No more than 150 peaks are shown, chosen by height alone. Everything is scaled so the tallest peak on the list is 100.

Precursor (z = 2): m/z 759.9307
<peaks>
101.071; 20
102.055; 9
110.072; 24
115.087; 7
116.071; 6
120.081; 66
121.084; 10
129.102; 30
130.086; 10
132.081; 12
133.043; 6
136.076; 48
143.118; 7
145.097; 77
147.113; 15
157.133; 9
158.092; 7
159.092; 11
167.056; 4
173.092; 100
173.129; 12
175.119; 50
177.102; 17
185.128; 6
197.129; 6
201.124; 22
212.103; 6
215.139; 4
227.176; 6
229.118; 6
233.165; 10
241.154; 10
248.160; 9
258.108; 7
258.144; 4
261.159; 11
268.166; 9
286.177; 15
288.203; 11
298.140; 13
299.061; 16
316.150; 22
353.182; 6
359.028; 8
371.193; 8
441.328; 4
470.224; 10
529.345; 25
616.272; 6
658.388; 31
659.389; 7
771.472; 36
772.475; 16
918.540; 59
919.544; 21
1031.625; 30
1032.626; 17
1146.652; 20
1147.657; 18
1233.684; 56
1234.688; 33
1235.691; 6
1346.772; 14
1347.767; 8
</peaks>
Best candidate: TALSDLFLEQLLR
Posterior probability: 99%
PTMs: none; Elemental formula: C69H115N17O21; Theoretical neutral mass: 1517.8453 Da; Error: +1.0 ppm; Explained intensity: 77%; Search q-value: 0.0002; Protein: 55 kDa erythrocyte membrane protein (Mpp1, Q6F6B2); Measured neutral mass: 1517.847 Da; Order not fixed by the main ion series: T1-A2, Q10-L11
Fragment annotation:
ion	m/z
y(1)	175.119
y(2)	288.203
y(4)	529.345
y(5)	658.388
y(6)	771.472
y(7)	918.540
y(8)	1031.625
y(9)	1146.652
y(10)	1233.684
y(11)	1346.772
b(2)	173.092
b(3)	286.177
y(1)-NH3	158.092
b(3)-H2O	268.166
b(5)-H2O	470.224
a(2)	145.097
AL-CO internal	157.133
LS-CO internal	173.129
AL internal	185.128
LS internal	201.124
LL internal	227.176
DL internal	229.118
LF-CO internal	233.165
EQ internal	258.108
LF internal	261.159
LSD-H2O internal	298.140
LSD internal	316.150
LEQ-H2O internal	353.182
LEQ internal	371.193
imm Q	101.071
imm E	102.055
imm F	120.081
imm F isotope	121.084
y(5) isotope	659.389
y(6) isotope	772.475
y(7) isotope	919.544
y(8) isotope	1032.626
y(9) isotope	1147.657
y(10) isotope	1234.688
y(10) 2nd isotope	1235.691
y(11) isotope	1347.767

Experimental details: Sample origin: Rattus norvegicus. Conditions of this sample: method: nanoLC-MS/MS, data-dependent acquisition, label-free. The proteins were cleaved with trypsin.